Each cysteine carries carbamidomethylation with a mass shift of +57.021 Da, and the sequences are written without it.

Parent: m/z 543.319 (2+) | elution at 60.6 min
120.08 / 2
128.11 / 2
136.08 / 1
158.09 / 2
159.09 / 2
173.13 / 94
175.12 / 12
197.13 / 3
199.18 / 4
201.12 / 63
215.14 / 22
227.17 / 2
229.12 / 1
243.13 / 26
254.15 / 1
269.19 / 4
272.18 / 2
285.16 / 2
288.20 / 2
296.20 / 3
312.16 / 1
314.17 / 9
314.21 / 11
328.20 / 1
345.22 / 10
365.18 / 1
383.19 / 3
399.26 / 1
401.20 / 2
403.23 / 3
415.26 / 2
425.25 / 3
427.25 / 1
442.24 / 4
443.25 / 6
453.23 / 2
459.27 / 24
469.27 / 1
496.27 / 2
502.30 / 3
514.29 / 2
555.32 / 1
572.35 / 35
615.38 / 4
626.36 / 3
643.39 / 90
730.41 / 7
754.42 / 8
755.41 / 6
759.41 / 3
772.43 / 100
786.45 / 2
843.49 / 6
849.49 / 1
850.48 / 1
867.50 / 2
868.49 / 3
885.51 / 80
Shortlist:
#1 SLLEALNGLR 99%
PTMs: none; Intensity explained: 90%; Neutral mass: 1084.623 Da
Matched peaks: 772.43 -> y7, 173.13 -> a2, 643.39 -> y6, 885.51 -> y8, 201.12 -> b2, 572.35 -> y5, 243.13 -> internal LE, 459.27 -> y4, 215.14 -> internal LE-CO, 175.12 -> y1, 314.21 -> b3, 345.22 -> y3, 314.17 -> internal LEA, 754.42 -> y7-H2O, 443.25 -> b4, 442.24 -> y4-NH3, 199.18 -> internal LL-CO, 296.20 -> b3-H2O, 868.49 -> y8-NH3, 626.36 -> y6-NH3, 227.17 -> internal LL, 514.29 -> b5, 285.16 -> internal LNG, 496.27 -> b5-H2O, 288.20 -> y2, 867.50 -> y8-H2O, 158.09 -> y1-NH3, 415.26 -> a4, 555.32 -> y5-NH3, 328.20 -> y3-NH3, 427.25 -> internal LLEA

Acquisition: Source organism: Homo sapiens. Fragmentation type: HCD.